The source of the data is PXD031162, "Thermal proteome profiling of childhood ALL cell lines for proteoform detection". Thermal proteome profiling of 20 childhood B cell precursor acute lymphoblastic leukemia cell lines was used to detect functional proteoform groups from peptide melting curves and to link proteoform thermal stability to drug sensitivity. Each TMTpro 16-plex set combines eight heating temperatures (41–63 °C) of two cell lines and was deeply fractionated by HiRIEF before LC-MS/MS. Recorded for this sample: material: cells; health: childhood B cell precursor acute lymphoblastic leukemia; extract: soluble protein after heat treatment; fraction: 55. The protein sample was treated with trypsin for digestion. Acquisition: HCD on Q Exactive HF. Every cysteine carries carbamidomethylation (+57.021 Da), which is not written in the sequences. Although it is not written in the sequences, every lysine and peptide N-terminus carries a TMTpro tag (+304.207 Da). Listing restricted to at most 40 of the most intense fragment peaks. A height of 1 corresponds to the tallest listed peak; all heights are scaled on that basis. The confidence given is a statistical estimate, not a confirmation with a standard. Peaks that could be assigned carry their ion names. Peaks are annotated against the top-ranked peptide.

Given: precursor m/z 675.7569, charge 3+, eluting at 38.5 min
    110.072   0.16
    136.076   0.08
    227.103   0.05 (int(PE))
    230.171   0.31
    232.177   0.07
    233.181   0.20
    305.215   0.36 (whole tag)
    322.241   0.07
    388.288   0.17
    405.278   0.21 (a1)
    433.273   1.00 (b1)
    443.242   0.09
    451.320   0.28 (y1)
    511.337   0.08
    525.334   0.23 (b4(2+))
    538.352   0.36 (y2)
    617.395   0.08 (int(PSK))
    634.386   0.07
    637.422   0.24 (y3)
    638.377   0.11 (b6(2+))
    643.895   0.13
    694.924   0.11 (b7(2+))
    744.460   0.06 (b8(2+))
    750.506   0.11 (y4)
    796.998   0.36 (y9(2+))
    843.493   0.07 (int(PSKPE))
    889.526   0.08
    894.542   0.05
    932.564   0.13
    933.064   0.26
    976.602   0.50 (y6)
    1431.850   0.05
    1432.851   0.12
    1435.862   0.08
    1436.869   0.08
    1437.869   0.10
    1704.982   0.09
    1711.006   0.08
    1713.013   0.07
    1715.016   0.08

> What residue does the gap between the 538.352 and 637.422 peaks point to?
The spacing of 99.070 matches valine (V), whose residue mass is 99.068.

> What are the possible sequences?
QPSKPEIVSK
Confidence in the match: 99%